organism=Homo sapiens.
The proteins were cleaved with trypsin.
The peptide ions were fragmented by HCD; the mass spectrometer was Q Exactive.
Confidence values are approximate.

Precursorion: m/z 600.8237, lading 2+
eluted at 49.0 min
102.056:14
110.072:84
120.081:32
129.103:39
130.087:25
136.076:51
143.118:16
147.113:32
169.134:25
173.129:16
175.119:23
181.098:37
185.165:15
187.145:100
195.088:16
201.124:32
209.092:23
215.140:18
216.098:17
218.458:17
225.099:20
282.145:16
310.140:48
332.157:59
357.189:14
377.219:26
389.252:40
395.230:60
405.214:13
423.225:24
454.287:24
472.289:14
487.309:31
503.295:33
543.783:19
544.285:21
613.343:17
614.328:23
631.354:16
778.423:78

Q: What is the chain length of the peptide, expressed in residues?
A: It contains 9 residues.

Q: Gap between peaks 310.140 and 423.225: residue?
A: The step is 113.085; leucine or isoleucine (L/I) has residue mass 113.084 and matches it.

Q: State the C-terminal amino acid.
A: It is lysine (K).

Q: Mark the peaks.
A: 147.113 [y1 +K], 389.252 [y2 +K[GG]], 503.295 [y3 +N], 631.354 [y4 +Q], 778.423 [y5 +F], 209.092 [b2 +[Gln->pyro-Glu]-QP], 310.140 [b3 +T], 423.225 [b4 +I], 129.103 [y1-H2O], 130.087 [y1-NH3], 613.343 [y4-H2O], 614.328 [y4-NH3], 405.214 [b4-H2O], 181.098 [a2], 282.145 [a3], 395.230 [a4], 120.081 [immonium F]

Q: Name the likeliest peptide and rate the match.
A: [Gln->pyro-Glu]-QPTIFQNK[GG]K (prob. 99%)

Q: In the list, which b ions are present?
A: b2, b3 and b4.